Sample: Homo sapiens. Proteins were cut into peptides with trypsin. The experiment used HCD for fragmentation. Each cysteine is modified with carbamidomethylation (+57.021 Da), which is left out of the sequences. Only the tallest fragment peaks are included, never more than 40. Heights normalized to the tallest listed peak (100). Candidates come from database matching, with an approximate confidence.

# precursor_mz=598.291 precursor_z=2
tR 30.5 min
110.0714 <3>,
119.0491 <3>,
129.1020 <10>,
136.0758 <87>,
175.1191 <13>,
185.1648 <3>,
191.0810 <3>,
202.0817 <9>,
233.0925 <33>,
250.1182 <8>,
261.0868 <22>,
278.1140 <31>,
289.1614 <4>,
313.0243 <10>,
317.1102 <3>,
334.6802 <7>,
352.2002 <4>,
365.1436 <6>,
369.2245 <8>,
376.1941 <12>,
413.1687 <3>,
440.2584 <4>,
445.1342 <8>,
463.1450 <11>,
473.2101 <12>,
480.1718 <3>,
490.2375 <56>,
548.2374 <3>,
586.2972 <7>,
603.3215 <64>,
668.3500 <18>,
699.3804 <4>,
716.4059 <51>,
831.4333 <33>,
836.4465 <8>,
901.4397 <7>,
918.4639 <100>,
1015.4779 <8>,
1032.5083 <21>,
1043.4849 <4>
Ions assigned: y1 = 175.1191; y2 = 289.1614; y3 = 376.1941; y4 = 490.2375; y5 = 603.3215; y6 = 716.4059; y7 = 831.4333; y8 = 918.4639; y9 = 1032.5083; b2 = 278.1140; b3 = 365.1436; b4 = 480.1718; y4-NH3 = 473.2101; y5-NH3 = 586.2972; y6-NH3 = 699.3804; y8-NH3 = 901.4397; y9-NH3 = 1015.4779; b2-NH3 = 261.0868; b4-NH3 = 463.1450; a2 = 250.1182; internal-NS = 202.0817; internal-NSD = 317.1102; Imm-Y = 136.0758
Plausible peptides:
1. YNSDLLNSNR [99%]
Theoretical neutral mass: 1194.5629 Da; Backbone bonds with an ion: 9 of 9; Species: Homo sapiens; Measured neutral mass: 1194.567 Da; Stretches of unproven order: none